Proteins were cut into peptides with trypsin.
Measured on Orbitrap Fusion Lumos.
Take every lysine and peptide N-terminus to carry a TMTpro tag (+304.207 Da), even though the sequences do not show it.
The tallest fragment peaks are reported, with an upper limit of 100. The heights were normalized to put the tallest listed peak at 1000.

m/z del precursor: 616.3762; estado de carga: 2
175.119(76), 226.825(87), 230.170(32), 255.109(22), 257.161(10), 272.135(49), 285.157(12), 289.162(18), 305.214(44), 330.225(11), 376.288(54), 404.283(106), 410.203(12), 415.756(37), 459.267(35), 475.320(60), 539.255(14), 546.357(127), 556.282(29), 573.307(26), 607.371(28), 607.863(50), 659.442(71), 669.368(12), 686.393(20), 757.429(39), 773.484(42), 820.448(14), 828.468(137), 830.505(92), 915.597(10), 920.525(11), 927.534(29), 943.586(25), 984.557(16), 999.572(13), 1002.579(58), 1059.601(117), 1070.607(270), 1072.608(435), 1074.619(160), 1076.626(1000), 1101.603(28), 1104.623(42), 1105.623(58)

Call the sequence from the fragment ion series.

Precursor m/z = 616.3762, charge = 2+, neutral mass = 1230.738 Da.

y ladder from the C-terminus, baseline water + proton = 19.018:
y1 175.119: +156.101 = R
y2 289.162: +114.043 = N
y4 459.267: +170.105 = possibly A + V, or G + L/I
y5 573.307: +114.040 = N
y6 686.393: +113.086 = L/I
y7 757.429: +71.036 = A
y8 828.468: +71.039 = A
Delta (MH+ - last y): 403.28 = V with the terminal +304.21

With a proton (1.007) as the starting point, the b ladder from the N-terminus reads:
b1 404.283: +403.276 = V with the terminal +304.21
b2 475.320: +71.037 = A
b3 546.357: +71.037 = A
b4 659.442: +113.085 = L/I
b5 773.484: +114.042 = N
b6 830.505: +57.021 = G
b7 943.586: +113.081 = L/I
Beyond the last b ion, up to the whole peptide (MH+, less water): 270.15 = possibly N + R

The peptide matched here is VAALNGLNR; its mass is calculated as 1230.737 Da. Caveat: nothing in these steps tells L from I.

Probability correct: 99%
Fragment ions:
175.119: y1
272.135: y2-NH3
285.157: internal LNG
289.162: y2
305.214: tag ion
376.288: a1
404.283: b1
459.267: y4
475.320: b2
546.357: b3
556.282: y5-NH3
573.307: y5
607.371: prec-H2O^2
607.863: prec-NH3^2
659.442: b4
669.368: y6-NH3
686.393: y6
757.429: y7
773.484: b5
828.468: y8
830.505: b6
915.597: a7
943.586: b7